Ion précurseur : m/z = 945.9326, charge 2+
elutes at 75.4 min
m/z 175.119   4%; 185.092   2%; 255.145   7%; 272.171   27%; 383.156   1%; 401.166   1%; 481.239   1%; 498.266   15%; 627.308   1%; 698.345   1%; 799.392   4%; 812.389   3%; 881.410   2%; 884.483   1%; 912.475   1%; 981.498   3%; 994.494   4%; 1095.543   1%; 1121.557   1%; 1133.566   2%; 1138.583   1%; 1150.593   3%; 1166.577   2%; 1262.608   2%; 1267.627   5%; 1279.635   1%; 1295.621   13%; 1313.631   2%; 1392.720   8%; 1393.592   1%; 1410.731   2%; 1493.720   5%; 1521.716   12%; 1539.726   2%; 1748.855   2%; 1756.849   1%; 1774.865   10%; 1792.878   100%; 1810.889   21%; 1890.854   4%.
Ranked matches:
- (+42.01)-AATDLERIS(+79.97)NAEPEPR 99%
Modifications: acetylation on the N-terminus and phosphorylation on S9
Error: -0.7 ppm
Explained intensity: 44%
Bonds covered: 10 of 15
From protein: Septin-8 (Septin8, B0BNF1)
Protein positions: 2-17
Species: Rattus norvegicus
Residues the ladder does not order: A1-A2, T3-D4, L5-R7, P13-E14
Peak labels: y1+ 175.119, b2+ 185.092, y2-NH3+ 255.145, y2+ 272.171, b4-H2O+ 383.156, b4+ 401.166, y4-NH3+ 481.239, y4+ 498.266, y5+ 627.308, y6+ 698.345, b7+ 799.392, y7+ 812.389, y8-H3PO4+ 881.410, a8+ 884.483, b8+ 912.475, b9-H3PO4+ 981.498, y9-H3PO4+ 994.494, b10-H3PO4+ 1095.543, y10-H3PO4+ 1150.593, b11-H3PO4+ 1166.577, y11-H3PO4+ 1279.635, b12-H3PO4+ 1295.621, y12-H3PO4+ 1392.720, b12+ 1393.592, b14-H3PO4+ 1521.716, precursor+ 1890.854

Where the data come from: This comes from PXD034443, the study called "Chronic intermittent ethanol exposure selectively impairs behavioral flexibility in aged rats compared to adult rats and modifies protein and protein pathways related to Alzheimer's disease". The sample material stems from Rattus norvegicus. Digest: trypsin. What were the spectra measured on? Q Exactive HF.